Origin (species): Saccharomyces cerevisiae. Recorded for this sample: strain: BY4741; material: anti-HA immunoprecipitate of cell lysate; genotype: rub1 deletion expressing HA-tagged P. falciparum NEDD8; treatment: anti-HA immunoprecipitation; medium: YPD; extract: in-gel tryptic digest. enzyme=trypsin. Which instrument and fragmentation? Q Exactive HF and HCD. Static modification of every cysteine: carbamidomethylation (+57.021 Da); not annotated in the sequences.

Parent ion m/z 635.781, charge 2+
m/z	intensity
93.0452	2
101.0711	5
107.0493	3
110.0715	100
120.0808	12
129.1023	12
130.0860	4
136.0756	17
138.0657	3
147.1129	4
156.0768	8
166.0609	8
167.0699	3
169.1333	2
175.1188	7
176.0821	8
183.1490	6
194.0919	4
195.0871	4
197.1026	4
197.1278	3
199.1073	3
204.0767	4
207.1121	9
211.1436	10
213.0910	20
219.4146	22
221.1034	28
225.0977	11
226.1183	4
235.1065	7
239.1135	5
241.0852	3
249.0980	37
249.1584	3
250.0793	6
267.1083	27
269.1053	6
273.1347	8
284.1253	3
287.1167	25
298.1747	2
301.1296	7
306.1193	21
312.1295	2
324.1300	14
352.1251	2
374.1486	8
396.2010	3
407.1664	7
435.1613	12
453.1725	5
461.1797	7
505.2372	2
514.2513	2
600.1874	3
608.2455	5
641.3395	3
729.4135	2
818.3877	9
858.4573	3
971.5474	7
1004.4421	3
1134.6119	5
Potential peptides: {"EHGEPLFSSHM": "99%"}
Calculated monoisotopic mass: 1269.5448 Da | Bond coverage: 7 of 10 | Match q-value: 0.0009 | Source protein: Fructose-bisphosphate aldolase (FBA1, P14540) | Position in protein: 133-143 | Peptide ends: one end was not made by the enzyme | Residues the ladder does not order: E1-H2, P5-L6, H10-M11
What each peak is:
m/z 110.0715: H immonium
m/z 120.0808: F immonium
m/z 183.1490: internal-PL-CO
m/z 195.0871: internal-HG
m/z 197.1026: internal-SH-CO
m/z 207.1121: internal-FS-CO
m/z 211.1436: internal-PL
m/z 225.0977: internal-SH
m/z 235.1065: internal-FS
m/z 239.1135: a2
m/z 249.0980: b2-H2O
m/z 267.1083: b2
m/z 269.1053: y2-H2O
m/z 284.1253: internal-GEP
m/z 287.1167: y2
m/z 306.1193: b3-H2O
m/z 312.1295: internal-SSH
m/z 324.1300: b3
m/z 374.1486: y3
m/z 435.1613: b4-H2O
m/z 453.1725: b4
m/z 461.1797: y4
m/z 608.2455: y5
m/z 818.3877: y7
m/z 1004.4421: y9